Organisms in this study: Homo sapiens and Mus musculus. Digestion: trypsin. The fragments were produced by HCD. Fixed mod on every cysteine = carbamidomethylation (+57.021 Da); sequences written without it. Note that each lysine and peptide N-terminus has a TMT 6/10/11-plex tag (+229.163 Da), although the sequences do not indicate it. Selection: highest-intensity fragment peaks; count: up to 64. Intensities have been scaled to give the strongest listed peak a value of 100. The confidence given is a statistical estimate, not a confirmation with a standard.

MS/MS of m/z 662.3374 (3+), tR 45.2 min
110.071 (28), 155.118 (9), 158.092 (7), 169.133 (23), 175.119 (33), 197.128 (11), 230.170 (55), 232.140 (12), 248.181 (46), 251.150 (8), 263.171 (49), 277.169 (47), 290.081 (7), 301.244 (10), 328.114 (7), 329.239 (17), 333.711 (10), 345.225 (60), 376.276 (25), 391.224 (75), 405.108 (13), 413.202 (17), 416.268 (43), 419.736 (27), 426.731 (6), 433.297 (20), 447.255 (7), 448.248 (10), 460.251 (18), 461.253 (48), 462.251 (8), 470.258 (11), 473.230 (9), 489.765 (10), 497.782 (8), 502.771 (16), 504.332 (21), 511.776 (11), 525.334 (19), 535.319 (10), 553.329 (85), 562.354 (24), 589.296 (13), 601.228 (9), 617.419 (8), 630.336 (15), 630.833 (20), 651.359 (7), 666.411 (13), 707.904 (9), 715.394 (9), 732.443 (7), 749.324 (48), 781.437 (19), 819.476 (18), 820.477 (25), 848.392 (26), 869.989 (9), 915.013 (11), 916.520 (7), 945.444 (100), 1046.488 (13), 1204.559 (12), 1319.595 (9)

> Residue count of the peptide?
Its length is 16 residues.

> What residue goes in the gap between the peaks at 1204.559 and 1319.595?
Observed difference: 115.036. Matching residue: aspartate (D). Residue mass: 115.027.

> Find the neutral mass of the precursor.
Using (m/z − 1.00728) × 3, the mass is 1983.990 Da.

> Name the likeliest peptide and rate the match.
VSHLDGTTPVCEDIGR
P(correct): 99%

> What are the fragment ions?
y_1 175.119; y_2 232.140; y_3 345.225; y_4 460.251; y_5 589.296; y_6 749.324; y_7 848.392; y_8 945.444; y_8++ 473.230; y_9 1046.488; y_11 1204.559; y_12 1319.595; b_1 329.239; b_2 416.268; b_3 553.329; b_3++ 277.169; b_4 666.411; b_4++ 333.711; b_5 781.437; b_5++ 391.224; b_6++ 419.736; b_7++ 470.258; y_1-NH3 158.092; b_3-H2O 535.319; b_7-H2O++ 461.253; b_8-H2O++ 511.776; a_1 301.244; a_3 525.334; PV-CO internal 169.133; PV internal 197.128; HL internal 251.150; CE internal 290.081; CED internal 405.108; PVCED internal 601.228; Imm-H 110.071; intact tag 230.170

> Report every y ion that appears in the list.
y1, y2, y3, y4, y5, y6, y7, y8, y9, y11 and y12.

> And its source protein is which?
Cytochrome b-c1 complex subunit 1, mitochondrial (UQCRC1, P31930, Homo sapiens), residues 400 to 415 (shared; other genes: 1).

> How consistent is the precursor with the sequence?
The theoretical m/z is 662.3368, which gives an error of +0.9 ppm.